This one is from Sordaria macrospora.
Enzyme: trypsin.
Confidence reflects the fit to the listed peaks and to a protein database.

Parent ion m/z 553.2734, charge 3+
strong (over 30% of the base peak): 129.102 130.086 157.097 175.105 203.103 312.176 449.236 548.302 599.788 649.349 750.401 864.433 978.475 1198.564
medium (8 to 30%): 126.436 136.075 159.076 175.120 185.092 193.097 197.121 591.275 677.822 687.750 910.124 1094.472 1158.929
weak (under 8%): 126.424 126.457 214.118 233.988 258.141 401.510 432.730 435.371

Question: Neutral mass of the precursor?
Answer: Computed: 1656.798 Da. Method: (m/z − 1.00728) × 3.

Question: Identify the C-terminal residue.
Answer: Arginine, i.e. R.

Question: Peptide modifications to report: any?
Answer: No, there is none to report.

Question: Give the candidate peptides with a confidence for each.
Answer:
  TTTGVGYNNTTVHHR [99%]

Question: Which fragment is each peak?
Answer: int(GV-CO) at 129.102 | immonium Y at 136.075 | int(GV) at 157.097 | int(TG) at 159.076 | a2 at 175.105 | y1 at 175.120 | b2-H2O at 185.092 | b2 at 203.103 | int(GVG) at 214.118 | y2 at 312.176 | y7 2+ at 432.730 | y3 at 449.236 | y4 at 548.302 | y10-NH3 2+ at 591.275 | y10 2+ at 599.788 | y5 at 649.349 | y12 2+ at 677.822 | y6 at 750.401 | y7 at 864.433 | y8 at 978.475 | y10 at 1198.564

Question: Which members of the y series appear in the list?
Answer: y1, y2, y3, y4, y5, y6, y7, y8, y10 and y12.

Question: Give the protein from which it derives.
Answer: BTB domain-containing protein (SMACR_08971, A0A8S8ZC95), residues 269 to 283.

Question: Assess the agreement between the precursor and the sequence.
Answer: m/z (calc) = 553.2729; error = +0.9 ppm.

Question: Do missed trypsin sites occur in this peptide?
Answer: Zero.